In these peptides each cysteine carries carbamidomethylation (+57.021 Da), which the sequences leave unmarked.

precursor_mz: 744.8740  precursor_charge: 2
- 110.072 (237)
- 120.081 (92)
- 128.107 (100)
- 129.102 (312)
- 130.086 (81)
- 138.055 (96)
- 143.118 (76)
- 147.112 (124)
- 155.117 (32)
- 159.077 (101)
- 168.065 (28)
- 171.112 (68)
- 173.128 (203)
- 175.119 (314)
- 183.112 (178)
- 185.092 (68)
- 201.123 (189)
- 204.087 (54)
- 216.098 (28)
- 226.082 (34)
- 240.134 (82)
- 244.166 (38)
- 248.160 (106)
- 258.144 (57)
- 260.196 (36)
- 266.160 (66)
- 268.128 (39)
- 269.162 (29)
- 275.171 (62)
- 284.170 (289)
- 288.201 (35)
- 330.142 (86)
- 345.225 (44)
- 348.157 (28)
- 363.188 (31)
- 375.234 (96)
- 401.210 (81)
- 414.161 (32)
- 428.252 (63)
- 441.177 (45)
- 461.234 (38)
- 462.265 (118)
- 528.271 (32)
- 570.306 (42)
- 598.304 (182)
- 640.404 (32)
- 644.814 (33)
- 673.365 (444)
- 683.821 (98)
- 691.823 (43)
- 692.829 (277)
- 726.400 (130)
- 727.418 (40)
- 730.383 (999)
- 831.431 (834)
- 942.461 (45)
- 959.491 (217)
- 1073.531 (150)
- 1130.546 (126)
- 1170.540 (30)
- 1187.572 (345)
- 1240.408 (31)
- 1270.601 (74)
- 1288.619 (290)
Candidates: {"VTTGGNQTGPNSSIR": "99%"}
Mass error: +0.4 ppm | Backbone bonds with an ion: 12 of 14 | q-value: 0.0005 | Organism: Mus musculus | Residues whose order the peaks leave open: V1-T2, P10-N11
Peak annotations: 159.077 [internal TG] | 173.128 [a2] | 175.119 [y1] | 183.112 [b2-H2O] | 201.123 [b2] | 216.098 [internal TGG] | 288.201 [y2] | 330.142 [internal TGGN] | 375.234 [y3] | 462.265 [y4] | 528.271 [y10-H2O^2] | 644.814 [y13^2] | 673.365 [y6] | 730.383 [y7] | 831.431 [y8] | 942.461 [y9-NH3] | 959.491 [y9] | 1073.531 [y10] | 1130.546 [y11] | 1170.540 [y12-NH3] | 1187.572 [y12] | 1270.601 [y13-H2O] | 1288.619 [y13]

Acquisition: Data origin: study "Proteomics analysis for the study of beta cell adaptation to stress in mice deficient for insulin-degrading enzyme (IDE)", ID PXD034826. Species of origin: Mus musculus. Experimental condition: strain: NOD; material: pancreatic islets. Proteins were digested with trypsin. Instrument used: timsTOF. Peaks come from MaxQuant's processed lists, in which most multiply charged fragments are given as 1+.